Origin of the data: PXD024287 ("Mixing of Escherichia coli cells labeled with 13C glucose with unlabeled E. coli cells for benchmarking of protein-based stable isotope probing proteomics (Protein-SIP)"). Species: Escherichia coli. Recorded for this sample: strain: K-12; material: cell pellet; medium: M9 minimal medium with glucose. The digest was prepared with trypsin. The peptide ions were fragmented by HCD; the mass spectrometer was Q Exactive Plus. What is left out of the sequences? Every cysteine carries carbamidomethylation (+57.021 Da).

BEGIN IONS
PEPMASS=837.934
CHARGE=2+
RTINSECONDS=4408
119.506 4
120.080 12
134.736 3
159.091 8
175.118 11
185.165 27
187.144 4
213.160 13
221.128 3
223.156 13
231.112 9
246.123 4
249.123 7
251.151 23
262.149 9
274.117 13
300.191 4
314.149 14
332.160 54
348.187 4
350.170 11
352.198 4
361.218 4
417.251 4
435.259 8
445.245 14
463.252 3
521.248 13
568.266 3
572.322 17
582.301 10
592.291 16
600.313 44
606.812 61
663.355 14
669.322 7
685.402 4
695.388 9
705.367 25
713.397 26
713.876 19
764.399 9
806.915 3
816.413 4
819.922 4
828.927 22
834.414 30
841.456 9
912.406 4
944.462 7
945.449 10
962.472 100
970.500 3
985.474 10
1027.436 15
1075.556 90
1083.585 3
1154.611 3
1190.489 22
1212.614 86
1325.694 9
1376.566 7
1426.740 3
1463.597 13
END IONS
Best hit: FTTIHIQELACVSR (99%)
Explained intensity: 81%
Backbone bonds with an ion: 13 of 13
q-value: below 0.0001
Measured neutral mass: 1673.853 Da
Order not fixed by the main ion series: none
Annotation: y1 at 175.118 | y2 at 262.149 | y3 at 361.218 | y4 at 521.248 | y5 at 592.291 | y6 at 705.367 | y7 at 834.414 | y8 at 962.472 | y9 at 1075.556 | y10 at 1212.614 | y10^2 at 606.812 | y11 at 1325.694 | y11^2 at 663.355 | y12 at 1426.740 | y12^2 at 713.876 | y13^2 at 764.399 | b2 at 249.123 | b3 at 350.170 | b4 at 463.252 | b5 at 600.313 | b6 at 713.397 | b7 at 841.456 | b8 at 970.500 | b9 at 1083.585 | b10 at 1154.611 | y7-H2O at 816.413 | y8-H2O at 944.462 | y8-NH3 at 945.449 | b2-H2O at 231.112 | b3-H2O at 332.160 | b4-H2O at 445.245 | b5-H2O at 582.301 | b6-H2O at 695.388 | a2 at 221.128 | a4 at 435.259 | a5 at 572.322 | a6 at 685.402 | p-H2O^2 at 828.927 | int IH-CO at 223.156 | int IH at 251.151 | int TIH at 352.198 | imm F at 120.080
Another precursor seems to contribute: LVSWYDNETGYSNK (2+), giving b2 at 213.160 | b3 at 300.191 | y3 at 348.187 | y6 at 669.322 | y8 at 912.406 | y9 at 1027.436 | y10 at 1190.489 | y11 at 1376.566 | y12 at 1463.597